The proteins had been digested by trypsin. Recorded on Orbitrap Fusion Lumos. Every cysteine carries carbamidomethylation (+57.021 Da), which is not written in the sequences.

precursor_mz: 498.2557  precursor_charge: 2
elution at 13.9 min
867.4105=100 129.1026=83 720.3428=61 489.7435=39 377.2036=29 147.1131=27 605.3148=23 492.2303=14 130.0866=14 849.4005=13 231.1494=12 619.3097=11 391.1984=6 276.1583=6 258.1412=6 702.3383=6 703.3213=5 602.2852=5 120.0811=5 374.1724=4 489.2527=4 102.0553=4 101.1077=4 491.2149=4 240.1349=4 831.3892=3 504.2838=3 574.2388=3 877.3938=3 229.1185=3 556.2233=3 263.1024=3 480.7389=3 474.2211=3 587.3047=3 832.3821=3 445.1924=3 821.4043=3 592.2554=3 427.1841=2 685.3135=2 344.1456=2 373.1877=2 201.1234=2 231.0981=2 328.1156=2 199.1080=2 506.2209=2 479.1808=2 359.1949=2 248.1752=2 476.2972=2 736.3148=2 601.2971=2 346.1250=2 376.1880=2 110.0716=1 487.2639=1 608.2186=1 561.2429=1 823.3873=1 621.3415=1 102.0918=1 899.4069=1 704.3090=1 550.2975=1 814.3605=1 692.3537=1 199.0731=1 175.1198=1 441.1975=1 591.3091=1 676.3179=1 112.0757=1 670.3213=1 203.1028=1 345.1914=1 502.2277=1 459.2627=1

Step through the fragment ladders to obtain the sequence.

The precursor ion at m/z 498.2557 carries charge 2+, so its neutral mass is 994.497 Da.

y series, C-terminal residue first, counted from water plus a proton (19.018):
y1 147.1131: +128.0953 = K
y2 276.1583: +129.0452 = E
y3 377.2036: +101.0453 = T
y4 492.2303: +115.0267 = D
y5 605.3148: +113.0845 = L/I
y7 867.4105: +262.0957 = maybe D + F, or M + M; order not shown
Step from the final y ion to the whole peptide (MH+): 128.09 = K

b ions: N-terminus first, starting mass one proton (1.007):
b(n) 391.1984: +390.1911 = a gap of unknown composition
b(n) 504.2838: +113.0854 = L/I
b(n) 619.3097: +115.0259 = D
b(n) 849.4005: +230.0908 = maybe E + T, or M + V; order not shown
From the end of the b ladder to the whole peptide (MH+, less water): 128.09 = K

Reading, N- to C-terminus: K<gap 262.0957>LDTEK (unresolved stretches are given as masses). Any L could be I.

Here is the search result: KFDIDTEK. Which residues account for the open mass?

262.0957 = FD (calculated 262.095)
Calculated mass 994.497 Da; observed 994.497 Da.

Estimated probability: 0.99
Peak labels: y1 (147.1131), y2 (276.1583), y3 (377.2036), y4 (492.2303), y5 (605.3148), y7 (867.4105), b3 (391.1984), b4 (504.2838), b5 (619.3097), b7 (849.4005), y1-H2O (129.1026), y1-NH3 (130.0866), y3-H2O (359.1949), y4-H2O (474.2211), y5-H2O (587.3047), b3-H2O (373.1877), b3-NH3 (374.1724), b5-H2O (601.2971), b5-NH3 (602.2852), b7-H2O (831.3892), a1 (101.1077), a2 (248.1752), a7 (821.4043), p-H2O++ (489.2527), p-NH3++ (489.7435), int(DI-CO) (201.1234), int(TE-CO) (203.1028), int(DI) (229.1185), int(TE) (231.0981), int(FD) (263.1024), int(DTE-H2O) (328.1156), int(DID) (344.1456), int(DTE) (346.1250), int(FDI) (376.1880), int(DIDT) (445.1924), int(FDID) (491.2149), immonium E (102.0553), immonium F (120.0811)